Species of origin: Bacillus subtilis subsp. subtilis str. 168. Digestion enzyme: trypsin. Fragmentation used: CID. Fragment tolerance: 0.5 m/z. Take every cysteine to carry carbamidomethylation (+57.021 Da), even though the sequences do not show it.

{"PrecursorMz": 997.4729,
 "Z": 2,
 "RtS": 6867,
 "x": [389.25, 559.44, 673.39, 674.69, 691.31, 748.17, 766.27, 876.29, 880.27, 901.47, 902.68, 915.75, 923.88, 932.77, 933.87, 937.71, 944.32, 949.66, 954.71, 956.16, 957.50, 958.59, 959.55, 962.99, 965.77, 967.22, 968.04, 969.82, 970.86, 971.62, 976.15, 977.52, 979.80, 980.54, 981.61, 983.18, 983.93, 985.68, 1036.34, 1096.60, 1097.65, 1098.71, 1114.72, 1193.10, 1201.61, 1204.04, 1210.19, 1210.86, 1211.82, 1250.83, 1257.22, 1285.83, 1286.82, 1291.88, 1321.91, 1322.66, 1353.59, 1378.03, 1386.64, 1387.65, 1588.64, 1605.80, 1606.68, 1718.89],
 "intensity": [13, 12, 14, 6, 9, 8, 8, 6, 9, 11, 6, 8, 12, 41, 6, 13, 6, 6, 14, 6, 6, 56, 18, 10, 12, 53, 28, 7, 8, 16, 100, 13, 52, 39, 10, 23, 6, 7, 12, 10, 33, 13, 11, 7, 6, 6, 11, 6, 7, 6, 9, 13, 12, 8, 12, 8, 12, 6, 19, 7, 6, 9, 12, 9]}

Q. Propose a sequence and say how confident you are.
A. (+43.01)-SFNDTTGNGVGDLNGIIEK
ID confidence: high

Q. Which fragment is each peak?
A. 389.25 y3 | 559.44 y5 | 673.39 y6 | 691.31 b6-H2O | 748.17 b7-H2O | 766.27 b7 | 880.27 b8 | 901.47 y8 | 932.77 y18(2+) | 958.59 y9 | 959.55 y9 M+1 | 1036.34 b10 | 1096.60 y11-H2O | 1097.65 y11-NH3 | 1098.71 y11-NH3 M+1 | 1114.72 y11 | 1210.86 y12-H2O | 1211.82 y12-NH3 | 1285.83 y13 | 1286.82 y13 M+1 | 1386.64 y14 | 1387.65 y14 M+1 | 1588.64 b16-NH3 | 1605.80 b16 | 1718.89 b17